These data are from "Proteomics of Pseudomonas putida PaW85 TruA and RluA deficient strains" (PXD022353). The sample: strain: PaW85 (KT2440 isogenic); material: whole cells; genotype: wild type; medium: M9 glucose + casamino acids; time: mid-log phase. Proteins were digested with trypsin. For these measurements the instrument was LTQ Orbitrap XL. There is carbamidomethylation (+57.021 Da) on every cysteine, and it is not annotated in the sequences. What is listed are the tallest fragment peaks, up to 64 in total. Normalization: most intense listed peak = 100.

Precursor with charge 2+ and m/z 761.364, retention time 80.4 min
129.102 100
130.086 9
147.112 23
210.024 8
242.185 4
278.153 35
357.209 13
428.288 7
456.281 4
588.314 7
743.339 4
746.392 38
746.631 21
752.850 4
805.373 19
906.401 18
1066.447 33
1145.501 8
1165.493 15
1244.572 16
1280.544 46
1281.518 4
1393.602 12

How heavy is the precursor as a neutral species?
It comes to 1520.713 Da, via (m/z − 1.00728) × 2.

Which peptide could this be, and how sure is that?
KLDVCTGCGPGVMK - almost certain

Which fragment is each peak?
129.102 y1-H2O; 130.086 y1-NH3; 147.112 y1; 242.185 b2; 278.153 y2; 357.209 b3; 428.288 a4; 456.281 b4; 588.314 y6; 752.850 parent-NH3++; 805.373 y8; 906.401 y9; 1066.447 y10; 1145.501 b11; 1165.493 y11; 1244.572 b12; 1280.544 y12; 1393.602 y13